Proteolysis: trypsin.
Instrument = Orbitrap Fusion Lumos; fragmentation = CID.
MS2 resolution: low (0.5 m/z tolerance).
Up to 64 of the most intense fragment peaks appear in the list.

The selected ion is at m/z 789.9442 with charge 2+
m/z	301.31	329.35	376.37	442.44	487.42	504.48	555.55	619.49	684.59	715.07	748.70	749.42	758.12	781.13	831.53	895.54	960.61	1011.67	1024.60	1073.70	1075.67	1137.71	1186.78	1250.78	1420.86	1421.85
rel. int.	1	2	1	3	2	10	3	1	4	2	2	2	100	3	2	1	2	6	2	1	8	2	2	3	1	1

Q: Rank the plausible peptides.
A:
#1 [+229.1629]-VLLEM[+15.9949]EDQK[+229.1629] | 0.99

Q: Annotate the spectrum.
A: {"301.31": "a1", "329.35": "b1", "376.37": "y1", "442.44": "b2", "487.42": "y2-NH3", "504.48": "y2", "555.55": "b3", "619.49": "y3", "684.59": "b4", "748.70": "y4", "781.13": "prec-H2O²⁺", "831.53": "b5", "895.54": "y5", "960.61": "b6", "1024.60": "y6", "1075.67": "b7", "1137.71": "y7", "1186.78": "b8-NH3", "1250.78": "y8"}

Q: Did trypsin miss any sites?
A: None present.